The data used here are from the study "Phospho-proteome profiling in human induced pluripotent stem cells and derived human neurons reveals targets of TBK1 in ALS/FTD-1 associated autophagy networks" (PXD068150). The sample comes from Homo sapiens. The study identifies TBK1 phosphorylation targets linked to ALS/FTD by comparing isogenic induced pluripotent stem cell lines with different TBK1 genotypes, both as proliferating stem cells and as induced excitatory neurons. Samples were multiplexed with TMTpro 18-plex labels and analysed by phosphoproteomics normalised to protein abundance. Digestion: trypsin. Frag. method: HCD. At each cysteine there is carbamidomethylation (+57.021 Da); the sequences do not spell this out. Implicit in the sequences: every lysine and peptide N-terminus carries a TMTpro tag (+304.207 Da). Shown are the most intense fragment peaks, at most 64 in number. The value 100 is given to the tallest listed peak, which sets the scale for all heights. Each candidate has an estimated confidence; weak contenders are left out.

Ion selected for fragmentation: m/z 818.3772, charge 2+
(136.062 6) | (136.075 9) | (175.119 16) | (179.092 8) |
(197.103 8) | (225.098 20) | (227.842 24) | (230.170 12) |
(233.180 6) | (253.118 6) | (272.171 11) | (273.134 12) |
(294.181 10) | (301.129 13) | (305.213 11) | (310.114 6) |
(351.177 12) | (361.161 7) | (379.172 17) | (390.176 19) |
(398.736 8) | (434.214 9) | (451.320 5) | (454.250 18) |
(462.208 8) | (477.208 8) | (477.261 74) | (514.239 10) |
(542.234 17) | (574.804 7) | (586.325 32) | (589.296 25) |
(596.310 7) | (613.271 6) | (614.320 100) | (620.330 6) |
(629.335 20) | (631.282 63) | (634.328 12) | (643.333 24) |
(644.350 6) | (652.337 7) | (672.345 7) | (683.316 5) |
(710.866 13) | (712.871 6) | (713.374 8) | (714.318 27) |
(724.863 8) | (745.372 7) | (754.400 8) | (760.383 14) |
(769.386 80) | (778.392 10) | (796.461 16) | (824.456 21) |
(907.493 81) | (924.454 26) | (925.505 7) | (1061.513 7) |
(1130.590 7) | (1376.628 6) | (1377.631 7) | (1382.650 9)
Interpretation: GDHPLT[+79.9663]PGSHYA (confidence 99%)
Formula: C63[13C]7H104N17[15N]2O24P
Error: -1.0 ppm
Share of listed intensity explained: 68%
Cleavages seen: 7 of 11
Organism: Homo sapiens
Observed mass: 1634.740 Da
Residues whose order the peaks leave open: G1-D2, P4-L5, P7-G8, Y11-A12
Peak identities: 253.12 (y2), 390.18 (y3), 477.21 (y4), 631.28 (y6), 477.26 (b2), 614.32 (b3), 824.46 (b5), 613.27 (y6-H2O), 714.32 (y7-H3PO4), 924.45 (y9-H3PO4), 1061.51 (y10-H3PO4), 596.31 (b3-H2O), 907.49 (b6-H3PO4), 454.25 (b6-H3PO4++), 574.80 (b9-H3PO4++), 643.33 (b10-H3PO4++), 683.32 (b10-H2O++), 724.86 (b11-H3PO4++), 586.33 (a3), 796.46 (a5), 769.39 (precursor-H3PO4++), 197.10 (internal SH-CO), 225.10 (internal SH), 273.13 (internal HY-CO), 301.13 (internal HY), 379.17 (internal PGSH), 542.23 (internal PGSHY), 136.08 (Y immonium), 305.21 (whole tag)